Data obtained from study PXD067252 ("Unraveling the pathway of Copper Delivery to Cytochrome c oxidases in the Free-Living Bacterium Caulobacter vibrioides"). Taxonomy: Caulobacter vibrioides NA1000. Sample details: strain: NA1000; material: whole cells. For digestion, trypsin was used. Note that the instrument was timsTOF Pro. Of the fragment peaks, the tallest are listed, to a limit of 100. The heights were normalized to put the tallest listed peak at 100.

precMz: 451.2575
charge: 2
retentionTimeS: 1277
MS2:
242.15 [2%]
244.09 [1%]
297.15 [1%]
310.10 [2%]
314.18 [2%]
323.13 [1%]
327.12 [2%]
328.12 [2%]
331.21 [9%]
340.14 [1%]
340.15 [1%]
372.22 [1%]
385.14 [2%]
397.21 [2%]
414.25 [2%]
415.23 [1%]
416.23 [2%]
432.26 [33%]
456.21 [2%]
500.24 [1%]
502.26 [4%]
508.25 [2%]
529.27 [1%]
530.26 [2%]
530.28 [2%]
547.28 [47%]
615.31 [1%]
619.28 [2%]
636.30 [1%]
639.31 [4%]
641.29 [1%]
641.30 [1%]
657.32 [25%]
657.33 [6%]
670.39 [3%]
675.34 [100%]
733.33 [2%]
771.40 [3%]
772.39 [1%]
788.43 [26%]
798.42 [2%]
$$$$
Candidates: {"LLQDTGVR": "firm, 99%"}
Chemical formula: C38H68N12O13
Precursor error: -2.7 ppm
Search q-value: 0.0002
From protein: TonB-dependent receptor (CCNA_03444, A0A0H3CDA5)
Location: 63-70
Measured neutral mass: 900.500 Da
Fragment assignments: internal LQ 242.15; y3-NH3 314.18; y3 331.21; y4-H2O 414.25; y4-NH3 415.23; y4 432.26; y5-H2O 529.27; y5-NH3 530.26; y5 547.28; y6-H2O 657.33; y6 675.34; y7-NH3 771.40; y7 788.43